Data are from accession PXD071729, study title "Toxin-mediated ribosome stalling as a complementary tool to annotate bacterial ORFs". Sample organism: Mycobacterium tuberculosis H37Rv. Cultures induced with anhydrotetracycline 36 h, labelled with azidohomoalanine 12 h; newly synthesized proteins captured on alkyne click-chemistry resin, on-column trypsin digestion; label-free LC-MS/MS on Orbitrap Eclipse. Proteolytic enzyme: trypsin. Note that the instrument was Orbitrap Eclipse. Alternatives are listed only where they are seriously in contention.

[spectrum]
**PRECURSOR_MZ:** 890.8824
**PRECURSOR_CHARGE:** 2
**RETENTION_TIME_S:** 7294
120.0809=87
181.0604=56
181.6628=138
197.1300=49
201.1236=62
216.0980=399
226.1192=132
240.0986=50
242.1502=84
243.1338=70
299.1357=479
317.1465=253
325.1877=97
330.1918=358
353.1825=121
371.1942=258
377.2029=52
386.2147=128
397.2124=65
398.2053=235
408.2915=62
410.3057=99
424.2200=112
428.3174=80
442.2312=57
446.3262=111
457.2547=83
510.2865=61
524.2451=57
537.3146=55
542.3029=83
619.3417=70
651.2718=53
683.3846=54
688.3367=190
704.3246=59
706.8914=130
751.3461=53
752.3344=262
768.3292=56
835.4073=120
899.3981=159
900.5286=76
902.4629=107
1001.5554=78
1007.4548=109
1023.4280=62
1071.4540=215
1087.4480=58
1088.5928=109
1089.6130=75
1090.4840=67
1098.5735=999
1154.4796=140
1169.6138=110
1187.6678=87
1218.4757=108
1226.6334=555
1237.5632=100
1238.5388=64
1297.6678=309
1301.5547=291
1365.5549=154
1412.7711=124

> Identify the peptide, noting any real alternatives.
SQTVFM[Oxidation]GDFPMM[Oxidation]TEK (confidence 0.90) or SQTVFM[Oxidation]GDFPM[Oxidation]MTEK (confidence 0.10)

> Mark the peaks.
imm. F 120.0809 | b2 216.0980 | b3-H2O 299.1357 | b3 317.1465 | y3 377.2029 | b4-H2O 398.2053 | y4 524.2451 | y6-CH4SO 688.3367 | y6 752.3344 | y7-CH4SO 835.4073 | y7 899.3981 | y9-CH4SO 1007.4548 | y9 1071.4540 | y10 1218.4757 | y11-CH4SO 1301.5547 | y11 1365.5549
Apparently also in the isolation window: LEQLAGAPVSC[Carbamidomethyl]IGVGPGR, 2+, precursor 890.97. Ions: b2 243.1338 | b3 371.1942 | y4 386.2147 | y6 542.3029 | y11 1098.5735 | y12 1169.6138 | y13 1226.6334 | y14 1297.6678